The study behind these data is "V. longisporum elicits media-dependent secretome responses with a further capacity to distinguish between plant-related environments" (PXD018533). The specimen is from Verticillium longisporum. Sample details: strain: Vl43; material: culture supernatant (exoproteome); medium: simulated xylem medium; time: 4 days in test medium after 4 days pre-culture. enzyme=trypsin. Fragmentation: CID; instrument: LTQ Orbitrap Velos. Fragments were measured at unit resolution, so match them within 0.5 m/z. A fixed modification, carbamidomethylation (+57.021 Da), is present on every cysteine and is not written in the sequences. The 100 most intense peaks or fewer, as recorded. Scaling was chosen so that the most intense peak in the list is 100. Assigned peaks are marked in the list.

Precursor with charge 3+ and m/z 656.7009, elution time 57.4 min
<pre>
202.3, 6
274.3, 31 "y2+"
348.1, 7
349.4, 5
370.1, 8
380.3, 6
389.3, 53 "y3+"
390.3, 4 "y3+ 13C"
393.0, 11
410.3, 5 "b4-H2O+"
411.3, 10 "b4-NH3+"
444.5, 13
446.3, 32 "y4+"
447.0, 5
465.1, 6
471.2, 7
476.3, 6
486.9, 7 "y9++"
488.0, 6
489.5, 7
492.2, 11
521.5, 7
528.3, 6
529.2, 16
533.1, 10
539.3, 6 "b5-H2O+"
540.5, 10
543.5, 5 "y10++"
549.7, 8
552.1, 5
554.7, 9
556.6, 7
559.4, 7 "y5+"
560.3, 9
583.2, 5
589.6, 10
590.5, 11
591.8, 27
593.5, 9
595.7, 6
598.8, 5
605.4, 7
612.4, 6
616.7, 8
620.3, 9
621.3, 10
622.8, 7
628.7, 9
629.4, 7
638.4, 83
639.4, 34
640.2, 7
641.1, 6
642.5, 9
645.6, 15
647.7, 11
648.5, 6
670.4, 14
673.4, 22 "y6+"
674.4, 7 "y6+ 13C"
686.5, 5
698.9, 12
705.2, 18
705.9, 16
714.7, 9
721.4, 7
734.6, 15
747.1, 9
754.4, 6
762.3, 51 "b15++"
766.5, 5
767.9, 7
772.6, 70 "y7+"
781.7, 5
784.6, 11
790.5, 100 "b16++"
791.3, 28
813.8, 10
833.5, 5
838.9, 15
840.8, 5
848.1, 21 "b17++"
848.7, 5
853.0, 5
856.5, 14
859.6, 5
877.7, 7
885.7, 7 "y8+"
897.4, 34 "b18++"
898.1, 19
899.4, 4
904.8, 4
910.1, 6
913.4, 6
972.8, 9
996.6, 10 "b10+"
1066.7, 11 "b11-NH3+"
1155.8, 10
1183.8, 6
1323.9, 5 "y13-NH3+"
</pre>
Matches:
1. ARAEEALAALSLVNIGDVR	secure, 99%
Mods: none | Error: +0.4 ppm | Intensity explained: 38% | Observed mass: 1967.081 Da | Cleavage: one end was not made by the enzyme